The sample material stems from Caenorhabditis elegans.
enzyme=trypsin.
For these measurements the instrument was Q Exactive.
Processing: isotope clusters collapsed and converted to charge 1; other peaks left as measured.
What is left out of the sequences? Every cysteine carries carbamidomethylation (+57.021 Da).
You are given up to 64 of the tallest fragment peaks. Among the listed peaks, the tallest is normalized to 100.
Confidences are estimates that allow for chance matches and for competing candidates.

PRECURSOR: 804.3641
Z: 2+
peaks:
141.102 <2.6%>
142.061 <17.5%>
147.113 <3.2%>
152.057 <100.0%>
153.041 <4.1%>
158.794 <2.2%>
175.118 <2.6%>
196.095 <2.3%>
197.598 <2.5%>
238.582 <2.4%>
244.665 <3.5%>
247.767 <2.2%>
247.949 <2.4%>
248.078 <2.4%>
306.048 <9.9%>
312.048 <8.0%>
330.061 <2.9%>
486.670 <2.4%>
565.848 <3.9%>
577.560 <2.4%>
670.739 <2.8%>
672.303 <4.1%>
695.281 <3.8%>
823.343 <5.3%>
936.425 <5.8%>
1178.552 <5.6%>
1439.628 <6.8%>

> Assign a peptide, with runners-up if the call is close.
1. PATCELIQCCVEK | confident

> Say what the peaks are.
141.10: a2; 147.11: y1; 672.30: b6; 695.28: y5; 823.34: y6; 936.43: y7; 1178.55: y9; 1439.63: y11

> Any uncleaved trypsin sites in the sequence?
Zero missed sites.

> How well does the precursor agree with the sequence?
m/z (calc) = 804.3649; error = -1.0 ppm.

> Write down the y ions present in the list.
y1, y5, y6, y7, y9 and y11.